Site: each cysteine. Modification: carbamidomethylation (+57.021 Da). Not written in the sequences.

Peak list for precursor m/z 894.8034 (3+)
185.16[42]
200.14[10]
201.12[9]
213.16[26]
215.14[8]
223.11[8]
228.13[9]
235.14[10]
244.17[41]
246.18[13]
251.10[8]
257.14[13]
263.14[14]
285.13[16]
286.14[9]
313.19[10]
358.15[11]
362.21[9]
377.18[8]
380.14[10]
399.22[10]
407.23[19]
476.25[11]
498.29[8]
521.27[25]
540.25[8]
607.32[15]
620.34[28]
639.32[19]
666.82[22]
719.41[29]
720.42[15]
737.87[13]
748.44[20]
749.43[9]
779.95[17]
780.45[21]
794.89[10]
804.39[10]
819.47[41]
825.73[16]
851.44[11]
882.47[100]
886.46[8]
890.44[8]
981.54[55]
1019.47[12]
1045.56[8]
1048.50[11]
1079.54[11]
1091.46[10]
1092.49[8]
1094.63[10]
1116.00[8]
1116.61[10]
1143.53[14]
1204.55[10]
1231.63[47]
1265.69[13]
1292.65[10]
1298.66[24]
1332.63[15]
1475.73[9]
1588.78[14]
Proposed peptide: LVEGVLHAPEADWGNLVYVVNYPK (secure, 99%)
Chemical formula: C126H188N30O35; Calculated mass: 2681.3853 Da; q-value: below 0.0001; Source protein: TAR DNA binding protein, like isoform X1 (tardbpa, A0AC58IJ45); Neutral mass: 2681.388 Da; Order not shown by the fragments: L1-V2, E3-G4, L6-H7, P9-E10, P23-K24
Fragment assignments:
mz,ion
244.17,y2 +PK
407.23,y3 +Y
521.27,y4 +N
620.34,y5 +V
719.41,y6 +V
882.47,y7 +Y
981.54,y8 +V
1094.63,y9 +L
1265.69,y11 +GN
213.16,b2 +LV
399.22,b4 +EG
498.29,b5 +V
748.44,b7 +LH
819.47,b8 +A
1045.56,b10 +PE
1116.61,b11 +A
1231.63,b12 +D
737.87,b14++ +WG
1588.78,b15 +N
794.89,b15++
851.44,b16++ +L
607.32,b12-H2O++
185.16,a2
200.14,internal NL-CO
228.13,internal NL
235.14,internal VY-CO
263.14,internal VY
286.14,internal VEG
313.19,internal VVN
358.15,internal WGN
362.21,internal VYV
377.18,internal VNY
476.25,internal YVVN

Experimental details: The sample derives from Danio rerio. The sample: material: whole brain homogenate. The peptides come from proteins digested with trypsin. Data acquired on Q Exactive.